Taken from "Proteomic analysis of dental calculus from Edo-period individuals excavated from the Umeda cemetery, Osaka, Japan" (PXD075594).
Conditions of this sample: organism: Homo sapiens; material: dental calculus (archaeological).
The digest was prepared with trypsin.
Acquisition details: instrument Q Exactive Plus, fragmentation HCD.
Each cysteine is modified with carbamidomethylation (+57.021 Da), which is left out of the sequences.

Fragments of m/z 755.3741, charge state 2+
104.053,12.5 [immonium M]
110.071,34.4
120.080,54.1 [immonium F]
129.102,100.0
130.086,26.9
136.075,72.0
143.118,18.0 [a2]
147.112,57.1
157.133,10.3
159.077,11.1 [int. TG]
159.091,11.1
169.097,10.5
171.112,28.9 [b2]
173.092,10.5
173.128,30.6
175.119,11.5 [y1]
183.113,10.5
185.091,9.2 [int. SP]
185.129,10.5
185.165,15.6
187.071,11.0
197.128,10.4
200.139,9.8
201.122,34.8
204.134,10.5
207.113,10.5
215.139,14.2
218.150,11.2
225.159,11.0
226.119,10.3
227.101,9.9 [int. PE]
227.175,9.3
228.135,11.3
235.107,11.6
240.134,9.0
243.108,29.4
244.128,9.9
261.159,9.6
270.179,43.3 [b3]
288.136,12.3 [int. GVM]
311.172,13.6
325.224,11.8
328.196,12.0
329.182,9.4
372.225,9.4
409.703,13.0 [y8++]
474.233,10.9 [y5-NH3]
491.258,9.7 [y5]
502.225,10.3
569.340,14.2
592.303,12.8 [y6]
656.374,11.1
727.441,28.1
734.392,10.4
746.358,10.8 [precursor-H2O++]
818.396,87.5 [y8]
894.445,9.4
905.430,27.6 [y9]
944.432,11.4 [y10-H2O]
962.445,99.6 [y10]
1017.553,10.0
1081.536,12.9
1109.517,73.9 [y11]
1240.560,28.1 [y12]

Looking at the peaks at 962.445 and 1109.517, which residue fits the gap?
Gap of 147.072 observed, consistent with residue mass 147.068 for phenylalanine (F).

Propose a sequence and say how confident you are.
IGVMFGSPETTTGGR, almost certain

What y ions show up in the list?
y1, y5, y6, y8, y9, y10, y11 and y12.

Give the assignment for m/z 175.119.
m/z 175.119 is identified as y1, representing the last residue (R), charge 1+.

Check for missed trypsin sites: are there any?
None were missed.